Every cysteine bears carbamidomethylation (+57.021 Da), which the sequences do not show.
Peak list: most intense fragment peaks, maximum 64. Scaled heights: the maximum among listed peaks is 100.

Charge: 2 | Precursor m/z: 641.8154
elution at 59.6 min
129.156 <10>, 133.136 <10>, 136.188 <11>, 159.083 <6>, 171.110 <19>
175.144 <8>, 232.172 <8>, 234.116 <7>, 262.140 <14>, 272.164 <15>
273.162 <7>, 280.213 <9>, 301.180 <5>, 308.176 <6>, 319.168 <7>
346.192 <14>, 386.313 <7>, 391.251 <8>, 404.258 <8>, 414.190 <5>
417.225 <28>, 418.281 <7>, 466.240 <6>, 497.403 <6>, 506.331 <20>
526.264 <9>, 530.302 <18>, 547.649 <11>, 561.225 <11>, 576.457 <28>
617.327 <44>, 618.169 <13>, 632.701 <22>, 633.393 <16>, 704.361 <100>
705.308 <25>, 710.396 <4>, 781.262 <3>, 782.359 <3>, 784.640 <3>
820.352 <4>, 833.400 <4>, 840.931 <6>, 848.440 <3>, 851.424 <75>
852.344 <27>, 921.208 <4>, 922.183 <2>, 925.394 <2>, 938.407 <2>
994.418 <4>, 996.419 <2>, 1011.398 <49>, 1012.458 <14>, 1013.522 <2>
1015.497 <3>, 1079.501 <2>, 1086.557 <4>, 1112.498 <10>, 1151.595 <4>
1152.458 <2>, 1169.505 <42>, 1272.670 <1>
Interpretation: IGTCFSSLANGR 0.99
Mods: only the fixed ones; Elemental formula: C53H87N17O18S; Calculated monoisotopic mass: 1281.6136 Da; Error: +2.1 ppm; Share of listed intensity explained: 48%; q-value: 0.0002; Stretches of unproven order: N10-R12
Marked peaks:
171.110	b2
272.164	b3
273.162	b3 M+1
346.192	y3
414.190	b4-H2O
417.225	y4
530.302	y5
561.225	b5-H2O
617.327	y6
704.361	y7
833.400	y8-H2O
851.424	y8
994.418	y9-NH3
1112.498	y10
1152.458	y11-NH3
1169.505	y11

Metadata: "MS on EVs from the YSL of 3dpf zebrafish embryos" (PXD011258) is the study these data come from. organism=Danio rerio. The sample: material: extracellular vesicles. Protease for the digest: trypsin. These are HCD spectra acquired on LTQ Orbitrap.